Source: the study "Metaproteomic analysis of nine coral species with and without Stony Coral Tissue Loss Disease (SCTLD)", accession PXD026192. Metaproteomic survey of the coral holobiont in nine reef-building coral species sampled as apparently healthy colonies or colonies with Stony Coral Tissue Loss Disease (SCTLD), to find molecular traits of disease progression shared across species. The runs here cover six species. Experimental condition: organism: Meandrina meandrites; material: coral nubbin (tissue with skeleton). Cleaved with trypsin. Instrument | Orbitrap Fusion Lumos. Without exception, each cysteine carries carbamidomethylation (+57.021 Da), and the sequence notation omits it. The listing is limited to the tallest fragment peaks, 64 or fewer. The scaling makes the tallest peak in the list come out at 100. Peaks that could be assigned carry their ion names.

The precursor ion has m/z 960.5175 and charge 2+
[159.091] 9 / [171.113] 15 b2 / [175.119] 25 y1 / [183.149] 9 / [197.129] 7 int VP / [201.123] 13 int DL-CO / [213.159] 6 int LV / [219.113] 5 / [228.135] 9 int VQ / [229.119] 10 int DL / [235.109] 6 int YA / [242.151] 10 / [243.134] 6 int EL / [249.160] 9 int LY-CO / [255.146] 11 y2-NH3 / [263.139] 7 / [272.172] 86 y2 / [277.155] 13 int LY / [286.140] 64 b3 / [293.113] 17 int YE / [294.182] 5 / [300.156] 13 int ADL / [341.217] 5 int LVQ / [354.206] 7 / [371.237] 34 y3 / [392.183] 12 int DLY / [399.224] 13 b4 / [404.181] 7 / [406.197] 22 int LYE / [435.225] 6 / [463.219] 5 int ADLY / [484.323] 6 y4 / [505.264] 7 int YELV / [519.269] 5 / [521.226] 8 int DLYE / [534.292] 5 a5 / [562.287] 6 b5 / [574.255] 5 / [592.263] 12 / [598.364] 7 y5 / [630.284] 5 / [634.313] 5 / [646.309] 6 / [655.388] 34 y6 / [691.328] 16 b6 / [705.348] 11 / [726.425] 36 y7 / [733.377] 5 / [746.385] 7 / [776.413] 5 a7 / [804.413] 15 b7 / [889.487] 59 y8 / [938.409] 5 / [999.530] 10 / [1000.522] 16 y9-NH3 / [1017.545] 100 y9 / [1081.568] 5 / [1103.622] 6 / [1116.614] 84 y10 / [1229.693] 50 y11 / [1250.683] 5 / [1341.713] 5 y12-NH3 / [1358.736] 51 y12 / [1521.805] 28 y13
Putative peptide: VADLYELVQYAGNIVPR
Estimated probability: 0.99
Lower-ranked matches: none in contention
PTMs: none
Share of listed intensity explained: 86%
Bonds covered: 15 of 16
Neutral mass: 1919.020 Da
Residues the ladder does not order: V1-A2